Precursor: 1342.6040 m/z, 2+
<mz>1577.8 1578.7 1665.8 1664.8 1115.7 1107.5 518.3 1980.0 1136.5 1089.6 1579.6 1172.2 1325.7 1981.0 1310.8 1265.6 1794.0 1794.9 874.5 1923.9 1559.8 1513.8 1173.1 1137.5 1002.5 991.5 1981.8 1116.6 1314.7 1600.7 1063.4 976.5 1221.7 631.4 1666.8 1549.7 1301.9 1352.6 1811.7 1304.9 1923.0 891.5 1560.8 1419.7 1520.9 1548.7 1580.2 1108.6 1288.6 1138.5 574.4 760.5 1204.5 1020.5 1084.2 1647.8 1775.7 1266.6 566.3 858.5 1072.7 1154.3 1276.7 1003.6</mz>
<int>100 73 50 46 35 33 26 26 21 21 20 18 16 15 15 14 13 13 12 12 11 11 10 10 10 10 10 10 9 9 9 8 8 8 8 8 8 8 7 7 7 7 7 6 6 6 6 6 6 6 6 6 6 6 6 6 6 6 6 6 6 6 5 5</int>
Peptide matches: {"IEVISYGEESPQSEM[Oxidation]DNEIGWQK": 0.99}
Molecular formula: C115H174N28O44S
Monoisotopic mass: 2683.1959 Da
Error: -0.9 ppm
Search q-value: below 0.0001
Marked peaks:
| m/z | ion |
|---|---|
| 1577.8 | y(13) |
| 1578.7 | y(13) M+1 |
| 1665.8 | y(14) M+1 |
| 1664.8 | y(14) |
| 1115.7 | y(19)^2 |
| 1107.5 | b(10) |
| 518.3 | y(4) |
| 1980.0 | y(17) |
| 1136.5 | y(9) |
| 1089.6 | b(10)-H2O |
| 1172.2 | y(20)^2 |
| 1981.0 | y(17) M+1 |
| 1265.6 | y(10) |
| 1794.0 | y(15) |
| 1794.9 | y(15) M+1 |
| 874.5 | y(7) |
| 1559.8 | y(13)-H2O |
| 1137.5 | y(9) M+1 |
| 1002.5 | b(9)-H2O |
| 1314.7 | b(12)-H2O |
| 1221.7 | y(21)^2 |
| 631.4 | y(5) |
| 1352.6 | y(11) |
| 1923.0 | y(16) |
| 891.5 | b(8) |
| 1419.7 | b(13) |
| 1520.9 | a(14) |
| 1548.7 | b(14) |
| 1108.6 | b(10) M+1 |
| 760.5 | y(6) |
| 1204.5 | b(11) |
| 1020.5 | b(9) |
| 1647.8 | y(14)-NH3 |
| 1775.7 | y(15)-H2O |
| 1266.6 | y(10) M+1 |

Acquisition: The study's record names Bathymodiolus thermophilus and Bathymodiolus azoricus. Recorded for this sample: material: gill tissue. Peptides were generated by digestion with trypsin. Low-resolution MS/MS; allow 0.5 m/z on fragment masses.